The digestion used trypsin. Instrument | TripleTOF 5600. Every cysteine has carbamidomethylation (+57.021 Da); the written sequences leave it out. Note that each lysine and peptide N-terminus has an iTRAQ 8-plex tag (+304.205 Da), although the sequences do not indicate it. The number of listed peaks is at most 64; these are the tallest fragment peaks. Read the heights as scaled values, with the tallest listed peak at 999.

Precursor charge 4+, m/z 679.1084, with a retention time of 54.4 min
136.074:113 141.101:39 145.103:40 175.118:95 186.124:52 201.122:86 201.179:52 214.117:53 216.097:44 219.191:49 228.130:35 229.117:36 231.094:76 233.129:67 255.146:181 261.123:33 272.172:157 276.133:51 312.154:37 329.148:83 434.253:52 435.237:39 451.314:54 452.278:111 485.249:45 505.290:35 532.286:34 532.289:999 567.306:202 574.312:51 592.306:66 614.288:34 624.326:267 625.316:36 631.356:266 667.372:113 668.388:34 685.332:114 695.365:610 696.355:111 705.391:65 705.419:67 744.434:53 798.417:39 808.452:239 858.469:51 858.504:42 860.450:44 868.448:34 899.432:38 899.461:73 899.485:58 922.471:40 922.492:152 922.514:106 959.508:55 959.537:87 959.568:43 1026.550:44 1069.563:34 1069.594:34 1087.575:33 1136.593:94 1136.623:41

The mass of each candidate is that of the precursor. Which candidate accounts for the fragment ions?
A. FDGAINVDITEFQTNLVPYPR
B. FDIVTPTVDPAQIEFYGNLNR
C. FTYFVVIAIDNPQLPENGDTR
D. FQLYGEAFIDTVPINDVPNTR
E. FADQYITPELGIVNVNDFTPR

A fits best.

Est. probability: 99%
Marked peaks:
imm(Y) 136.074
y1 175.118
int. NV-28 186.124
int. DI-28 201.122
int. NV 214.117
int. TN 216.097
int. DI 229.117
int. PY-28 233.129
y2-17 255.146
int. PY 261.123
y2 272.172
int. FQ 276.133
y3 435.237
b1 452.278
y4 532.289
b2 567.306
b3 624.326
y5 631.356
a4 667.372
b4 695.365
y6 744.434
b5 808.452
y7 858.469
b6 922.492
y8 959.537
y9-18 1069.594
y9 1087.575
b8 1136.593
Probably co-isolated: EASIYTGITLAEYFR (3+), giving y3 485.249, b2 505.290, y4 614.288, y5 685.332, y6 798.417, y7 899.461, y9 1069.563